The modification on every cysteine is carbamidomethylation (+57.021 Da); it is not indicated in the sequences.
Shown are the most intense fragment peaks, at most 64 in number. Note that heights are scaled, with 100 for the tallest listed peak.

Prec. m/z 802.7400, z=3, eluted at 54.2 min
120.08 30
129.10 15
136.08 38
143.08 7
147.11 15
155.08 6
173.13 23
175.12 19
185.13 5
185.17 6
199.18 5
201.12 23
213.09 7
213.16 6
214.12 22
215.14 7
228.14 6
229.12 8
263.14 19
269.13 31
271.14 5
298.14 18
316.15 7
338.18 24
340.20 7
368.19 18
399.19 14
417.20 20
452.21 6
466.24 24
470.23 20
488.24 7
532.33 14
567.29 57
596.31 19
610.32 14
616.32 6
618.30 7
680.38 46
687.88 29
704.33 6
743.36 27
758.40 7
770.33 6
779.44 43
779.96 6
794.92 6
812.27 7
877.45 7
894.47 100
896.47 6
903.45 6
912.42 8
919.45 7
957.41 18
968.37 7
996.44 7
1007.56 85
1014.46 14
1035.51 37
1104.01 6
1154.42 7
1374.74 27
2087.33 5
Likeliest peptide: DSLTAGNGAGSTPGNVLDVLTQYR, near certain
Molecular formula: C101H164N30O38 | Monoisotopic mass: 2405.1823 Da | Intensity explained: 70% | Protein: Phospholipase B1, membrane-associated (PLB1, Q6P1J6) | Position in protein: 399-422 | Organism: Homo sapiens
Peaks accounted for:
120.08 30 unknown
129.10 15 unknown
136.08 38 Y immonium
143.08 7 unknown
147.11 15 unknown
155.08 6 internal-PG
173.13 23 internal-SL-CO
175.12 19 y1
185.13 5 unknown
185.17 6 internal-VL-CO
199.18 5 unknown
201.12 23 internal-SL
213.09 7 unknown
213.16 6 internal-VL
214.12 22 internal-NV
215.14 7 internal-LT
228.14 6 unknown
229.12 8 internal-LD
263.14 19 unknown
269.13 31 internal-PGN
271.14 5 internal-GNV
298.14 18 b3-H2O
316.15 7 b3
338.18 24 y2
340.20 7 unknown
368.19 18 internal-PGNV
399.19 14 b4-H2O
417.20 20 b4
452.21 6 unknown
466.24 24 y3
470.23 20 b5-H2O
488.24 7 b5
532.33 14 unknown
567.29 57 y4
596.31 19 internal-PGNVLD
610.32 14 unknown
616.32 6 unknown
618.30 7 unknown
680.38 46 y5
687.88 29 y12 2+
704.33 6 unknown
743.36 27 unknown
758.40 7 unknown
770.33 6 b9-NH3
779.44 43 y6
779.96 6 unknown
794.92 6 unknown
812.27 7 unknown
877.45 7 y7-NH3
894.47 100 y7
896.47 6 unknown
903.45 6 unknown
912.42 8 unknown
919.45 7 unknown
957.41 18 unknown
968.37 7 unknown
996.44 7 unknown
1007.56 85 y8
1014.46 14 b12-H2O
1035.51 37 unknown
1104.01 6 unknown
1154.42 7 unknown
1374.74 27 y12
2087.33 5 unknown

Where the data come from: The biological material was derived from Homo sapiens. Spectra were acquired by HCD fragmentation.